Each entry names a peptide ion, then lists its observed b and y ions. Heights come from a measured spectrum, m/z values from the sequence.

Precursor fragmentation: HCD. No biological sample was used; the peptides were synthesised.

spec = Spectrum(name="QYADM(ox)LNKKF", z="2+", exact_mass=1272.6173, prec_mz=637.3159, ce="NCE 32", mzs=[166.086, 292.129, 294.181, 363.166, 398.723, 422.276, 456.236, 491.755, 536.319, 554.776, 573.287, 649.403, 796.439, 911.466, 980.451, 982.503], intensities=[52, 36, 100, 15, 15, 42, 13, 24, 34, 20, 30, 31, 37, 25, 25, 92], ion=["y1", "b2", "y2", "b3", "y6^2", "y3", "y7^2", "y8^2", "y4", "b9^2", "y9^2", "y5", "y6", "y7", "b8", "y8"])

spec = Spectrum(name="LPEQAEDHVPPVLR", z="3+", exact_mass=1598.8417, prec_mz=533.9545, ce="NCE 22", mzs=[175.119, 211.144, 291.192, 340.187, 340.726, 409.256, 460.709, 466.769, 484.324, 510.243, 531.291, 558.770, 566.809, 581.377, 630.838, 668.325, 680.445, 695.360, 743.886, 783.352, 920.411, 1019.479], intensities=[1, 4, 64, 1, 3, 2, 64, 3, 7, 75, 1, 2, 5, 100, 5, 2, 4, 26, 38, 4, 15, 21], ion=["y1", "b2", "y5^2", "b3", "y6^2", "y7^2", "b8^2", "y8^2", "y4", "b9^2", "y9^2", "b10^2", "y10^2", "y5", "y11^2", "b6", "y6", "y12^2", "y13^2", "b7", "b8", "b9"])

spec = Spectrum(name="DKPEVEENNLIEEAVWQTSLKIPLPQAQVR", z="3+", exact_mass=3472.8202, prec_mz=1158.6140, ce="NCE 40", mzs=[175.119, 244.129, 274.187, 402.246, 471.214, 473.283, 528.236, 569.293, 698.394, 811.478, 908.531, 1021.615, 1149.710, 1168.548, 1262.794, 1349.826, 1450.874, 1578.933, 1765.012], intensities=[11, 6, 2, 4, 3, 5, 2, 5, 24, 3, 100, 22, 14, 4, 6, 6, 10, 6, 4], ion=["y1", "b2", "y2", "y3", "b8^2", "y4", "b9^2", "b5", "y6", "y7", "y8", "y9", "y10", "b10", "y11", "y12", "y13", "y14", "y15"])

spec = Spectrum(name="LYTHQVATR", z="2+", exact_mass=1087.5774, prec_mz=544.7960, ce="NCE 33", mzs=[175.119, 276.167, 277.155, 347.204, 356.198, 378.202, 406.722, 407.216, 446.272, 488.254, 515.261, 574.331, 643.320, 711.390, 742.388, 812.437, 813.425, 914.473, 975.501], intensities=[12, 6, 29, 20, 78, 6, 100, 27, 35, 51, 6, 80, 9, 54, 4, 76, 21, 1, 9], ion=["y1", "y2", "b2", "y3", "y6^2", "b3", "y7^2", "b7^2", "y4", "y8^2", "b4", "y5", "b5", "y6", "b6", "y7", "b7", "b8", "y8"])

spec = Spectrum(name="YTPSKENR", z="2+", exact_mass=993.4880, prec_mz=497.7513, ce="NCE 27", mzs=[175.119, 265.118, 289.162, 365.696, 416.220, 633.331, 730.384], intensities=[8, 13, 5, 100, 11, 4, 52], ion=["y1", "b2", "y2", "y6^2", "y7^2", "y5", "y6"])

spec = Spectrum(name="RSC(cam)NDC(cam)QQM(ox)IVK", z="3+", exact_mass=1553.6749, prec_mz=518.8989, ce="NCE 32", mzs=[147.113, 202.589, 244.140, 246.181, 317.124, 359.265, 397.139, 404.171, 461.169, 506.301, 518.214, 525.198, 598.716, 633.241, 634.359, 762.418, 793.272, 922.448], intensities=[73, 7, 17, 33, 38, 7, 7, 27, 5, 20, 29, 18, 21, 100, 40, 20, 15, 14], ion=["y1", "b3^2", "b2", "y2", "b5^2", "y3", "b6^2", "b3", "b7^2", "y4", "b4", "b8^2", "b9^2", "b5", "y5", "y6", "b6", "y7"])

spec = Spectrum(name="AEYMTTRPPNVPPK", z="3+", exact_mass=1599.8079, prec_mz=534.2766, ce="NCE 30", mzs=[147.113, 171.113, 201.087, 244.166, 341.218, 364.150, 503.296, 553.819, 554.330, 619.340, 700.871, 748.435, 1106.632], intensities=[32, 6, 59, 22, 100, 15, 19, 80, 65, 52, 94, 13, 5], ion=["y1", "y3^2", "b2", "y2", "y3", "b3", "y9^2", "y10^2", "y5", "y11^2", "y12^2", "y7", "y10"])

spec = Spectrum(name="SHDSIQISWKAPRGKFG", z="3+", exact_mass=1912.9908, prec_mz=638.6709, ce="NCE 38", mzs=[223.108, 225.098, 340.125, 351.203, 427.157, 430.759, 540.241, 661.378, 668.300, 687.886, 732.415, 845.457, 860.510, 1046.589, 1133.621, 1246.705], intensities=[26, 100, 26, 11, 27, 12, 21, 67, 31, 12, 94, 14, 59, 29, 54, 17], ion=["y2", "b2", "b3", "y3", "b4", "y8^2", "b5", "y6", "b6", "y12^2", "y7", "y15^2", "y8", "y9", "y10", "y11"])

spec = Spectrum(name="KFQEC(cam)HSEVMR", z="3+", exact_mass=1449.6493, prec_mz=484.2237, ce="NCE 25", mzs=[175.119, 379.684, 405.228, 415.684, 459.200, 459.700, 523.722, 524.221, 533.272, 534.270, 588.250, 621.302, 638.776, 661.784, 758.361], intensities=[17, 9, 9, 16, 6, 33, 5, 10, 21, 13, 21, 48, 4, 100, 8], ion=["y1", "y6^2", "y3", "b6^2", "b7^2", "y7^2", "b8^2", "y8^2", "b4", "y4", "y9^2", "y5", "b10^2", "y10^2", "y6"])